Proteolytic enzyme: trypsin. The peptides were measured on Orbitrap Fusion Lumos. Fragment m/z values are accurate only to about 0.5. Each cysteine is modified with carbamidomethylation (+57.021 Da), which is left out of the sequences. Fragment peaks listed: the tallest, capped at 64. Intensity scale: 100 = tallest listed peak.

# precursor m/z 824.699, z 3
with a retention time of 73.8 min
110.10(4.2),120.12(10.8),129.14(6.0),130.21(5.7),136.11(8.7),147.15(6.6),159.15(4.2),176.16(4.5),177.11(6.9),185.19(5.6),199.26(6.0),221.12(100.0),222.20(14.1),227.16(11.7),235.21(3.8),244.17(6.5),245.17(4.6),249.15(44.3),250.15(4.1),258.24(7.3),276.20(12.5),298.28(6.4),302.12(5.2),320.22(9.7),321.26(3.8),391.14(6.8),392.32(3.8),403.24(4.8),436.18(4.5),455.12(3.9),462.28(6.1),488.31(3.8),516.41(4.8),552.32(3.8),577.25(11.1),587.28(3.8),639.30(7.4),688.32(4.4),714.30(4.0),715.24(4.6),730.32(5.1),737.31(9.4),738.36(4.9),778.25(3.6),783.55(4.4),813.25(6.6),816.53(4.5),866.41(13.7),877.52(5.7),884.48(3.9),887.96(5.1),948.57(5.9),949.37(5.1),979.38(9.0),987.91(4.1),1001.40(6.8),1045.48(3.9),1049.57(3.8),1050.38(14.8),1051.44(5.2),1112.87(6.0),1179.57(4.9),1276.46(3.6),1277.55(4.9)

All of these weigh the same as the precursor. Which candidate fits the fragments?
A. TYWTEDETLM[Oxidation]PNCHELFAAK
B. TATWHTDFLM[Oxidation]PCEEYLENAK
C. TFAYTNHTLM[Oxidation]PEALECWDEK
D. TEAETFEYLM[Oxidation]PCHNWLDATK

C. Matched b and y ions: 4 for A, 5 for B, 16 for C and 4 for D.

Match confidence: 0.99
Peak assignments: 110.10 Imm-H; 120.12 Imm-F; 129.14 y1-H2O+; 136.11 Imm-Y; 147.15 y1+; 159.15 Imm-W; 221.12 a2+; 249.15 b2+; 258.24 y2-H2O+; 276.20 y2+; 302.12 b3-H2O+; 320.22 b3+; 391.14 y3+; 577.25 y4+; 737.31 y5+; 866.41 y6+; 887.96 y14++; 948.57 b16++; 979.38 y7+; 1049.57 b9+; 1050.38 y8+; 1051.44 y8+ isotope